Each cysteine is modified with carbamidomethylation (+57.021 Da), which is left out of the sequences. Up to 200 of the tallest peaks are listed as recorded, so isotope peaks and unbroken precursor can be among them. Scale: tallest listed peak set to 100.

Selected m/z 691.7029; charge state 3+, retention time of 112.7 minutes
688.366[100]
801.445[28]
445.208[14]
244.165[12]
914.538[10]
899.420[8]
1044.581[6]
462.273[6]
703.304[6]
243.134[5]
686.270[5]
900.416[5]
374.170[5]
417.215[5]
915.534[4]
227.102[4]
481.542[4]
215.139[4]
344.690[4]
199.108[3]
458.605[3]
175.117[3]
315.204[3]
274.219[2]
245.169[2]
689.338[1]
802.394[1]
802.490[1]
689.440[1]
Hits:
#1 MDTNLGALTLELLPEFAPK (fairly confident)
Formula: C94H153N21O29S | Theoretical neutral mass: 2072.0864 Da | Precursor error: +0.2 ppm | Share of listed intensity explained: 91% | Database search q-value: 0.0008 | From protein: Peptidyl-prolyl cis-trans isomerase-like 2 (SMACR_02245, A0A8S8ZBF5) | Residues: 333-351 | Protein's organism: Sordaria macrospora | Observed mass: 2072.087 Da | Residues the ladder does not order: M1-A7, L8-E11, P14-E15, P18-K19
Matched peaks: 244.165 (y2+); 315.204 (y3+); 462.273 (y4+); 688.366 (y6+); 344.690 (y6++); 801.445 (y7+); 914.538 (y8+); 703.304 (b7+); 686.270 (b7-NH3+); 899.420 (b9-H2O+); 199.108 (PE-CO internal); 215.139 (LT internal); 227.102 (PE internal); 243.134 (LE internal); 374.170 (PEF internal); 445.208 (PEFA internal); 245.169 (y2+ 13C); 900.416 (b9-H2O+ 13C); 915.534 (y8+ 13C)

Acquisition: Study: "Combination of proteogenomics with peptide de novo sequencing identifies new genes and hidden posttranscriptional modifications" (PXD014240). Material from Sordaria macrospora was analysed. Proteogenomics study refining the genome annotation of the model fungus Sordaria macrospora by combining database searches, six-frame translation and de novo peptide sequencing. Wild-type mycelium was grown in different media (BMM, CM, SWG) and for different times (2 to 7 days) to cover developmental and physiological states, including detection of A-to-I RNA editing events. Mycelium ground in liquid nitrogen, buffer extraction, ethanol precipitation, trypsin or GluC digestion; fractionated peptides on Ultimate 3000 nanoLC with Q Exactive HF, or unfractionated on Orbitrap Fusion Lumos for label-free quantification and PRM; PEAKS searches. The sample: strain: R19027 (wild type); genotype: wild type; genome: PRJNA391581; material: mycelium; time: 7 days; medium: BMM liquid medium; method: trypsin digestion, pH 8. Protease: trypsin.